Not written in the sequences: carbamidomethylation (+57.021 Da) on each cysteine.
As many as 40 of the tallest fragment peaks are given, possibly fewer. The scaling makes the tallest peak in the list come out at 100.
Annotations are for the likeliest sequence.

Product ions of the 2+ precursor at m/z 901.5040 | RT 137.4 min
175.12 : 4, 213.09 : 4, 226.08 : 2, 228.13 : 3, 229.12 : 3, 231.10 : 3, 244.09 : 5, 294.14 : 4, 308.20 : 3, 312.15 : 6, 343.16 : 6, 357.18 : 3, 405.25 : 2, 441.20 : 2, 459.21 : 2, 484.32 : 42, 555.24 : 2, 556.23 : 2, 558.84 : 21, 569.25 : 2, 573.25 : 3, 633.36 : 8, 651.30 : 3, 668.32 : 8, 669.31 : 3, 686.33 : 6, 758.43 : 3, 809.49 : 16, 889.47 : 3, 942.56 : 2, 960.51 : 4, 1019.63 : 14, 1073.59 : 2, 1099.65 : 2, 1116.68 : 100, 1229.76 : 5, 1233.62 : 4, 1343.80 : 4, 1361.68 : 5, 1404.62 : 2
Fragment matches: y(1) at 175.12; b(2)-H2O at 213.09; int EN-H2O at 226.08; int NL at 228.13; int VE at 229.12; b(2) at 231.10; int EN at 244.09; int LPP at 308.20; b(3)-H2O at 312.15; int VEN at 343.16; int ENL at 357.18; int PPLP at 405.25; b(4)-H2O at 441.20; b(4) at 459.21; y(4) at 484.32; b(5)-H2O at 555.24; b(5)-NH3 at 556.23; y(10) 2+ at 558.84; b(5) at 573.25; int PPLPLD at 633.36; b(6)-H2O at 668.32; b(6)-NH3 at 669.31; b(6) at 686.33; y(7) at 809.49; y(9) at 1019.63; y(10)-NH3 at 1099.65; y(10) at 1116.68; y(11) at 1229.76; y(12) at 1343.80
What it could be:
1. ETVENLPPLPLDPVLR [99%]
Mods: none; Chemical formula: C82H136N20O25; Calculated mass: 1800.9985 Da; Explained intensity: 89%; Bond coverage: 8 of 15; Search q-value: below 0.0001; Source protein: Solute carrier family 38 member 10 (SLC38A10, Q9HBR0); Protein positions: 771-786; Protein's organism: Homo sapiens; Order not shown by the fragments: E1-T2, V3-E4, P8-L9, P10-D12, P13-L15
Apparently also in the isolation window: LGNGVQCLAMGWGLLGR, charge 2, m/z 901.46; its peaks: y(7) at 758.43; y(8) at 889.47; y(9) at 960.51; y(10) at 1073.59; y(11) at 1233.62; y(12) at 1361.68

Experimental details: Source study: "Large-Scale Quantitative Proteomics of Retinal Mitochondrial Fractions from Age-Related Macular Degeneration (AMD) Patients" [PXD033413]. Organism(s): Homo sapiens. Sample details: material: retinal pigment epithelium, organelle-enriched fraction; clinical group: early AMD (Minnesota Grading System stage 2). The digestion used trypsin. Instrument of acquisition: Orbitrap Fusion Lumos.